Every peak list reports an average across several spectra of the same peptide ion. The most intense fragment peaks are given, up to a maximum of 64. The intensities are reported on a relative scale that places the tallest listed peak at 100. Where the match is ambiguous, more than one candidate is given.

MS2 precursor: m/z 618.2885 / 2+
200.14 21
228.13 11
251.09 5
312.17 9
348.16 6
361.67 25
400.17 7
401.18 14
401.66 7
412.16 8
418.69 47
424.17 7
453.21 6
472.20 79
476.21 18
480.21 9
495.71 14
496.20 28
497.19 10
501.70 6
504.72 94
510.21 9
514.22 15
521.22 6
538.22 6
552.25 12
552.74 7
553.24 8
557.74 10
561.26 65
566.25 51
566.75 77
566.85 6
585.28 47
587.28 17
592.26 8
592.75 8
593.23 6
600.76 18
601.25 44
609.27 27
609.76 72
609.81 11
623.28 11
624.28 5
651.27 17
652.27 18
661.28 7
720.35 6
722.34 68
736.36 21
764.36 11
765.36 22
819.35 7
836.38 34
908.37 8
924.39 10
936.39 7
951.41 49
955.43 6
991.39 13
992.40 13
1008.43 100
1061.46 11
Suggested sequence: NLGN[Deamidated]NHIC[Carbamidomethyl]HR
Est. probability: 0.99
Mods: deamidation on N4 and carbamidomethylation on C8 | Calculated mass: 1234.5625 Da | Matched intensity: 66%
Identified fragments: a2 (200.14), b2 (228.13), y2 (312.17), b4 (400.17), y6++ (418.69), y3 (472.20), y7++ (476.21), internal-N[Deamidated]NHI (480.21), b5-H2O (496.20), b5-NH3 (497.19), y8++ (504.72), b5 (514.22), y9-NH3++ (552.74), y9-NH3++ isotope (553.24), y9++ (561.26), y4 (585.28), precursor-H2O++ (609.27), precursor-NH3++ (609.76), a6 (623.28), a6 isotope (624.28), b6 (651.27), y5 (722.34), a7 (736.36), b7 (764.36), y6-NH3 (819.35), y6 (836.38), b8 (924.39), y7 (951.41), y8-NH3 (991.39), y8-NH3 isotope (992.40), y8 (1008.43)

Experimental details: The sample is from Zea mays. The fragments were produced by CID.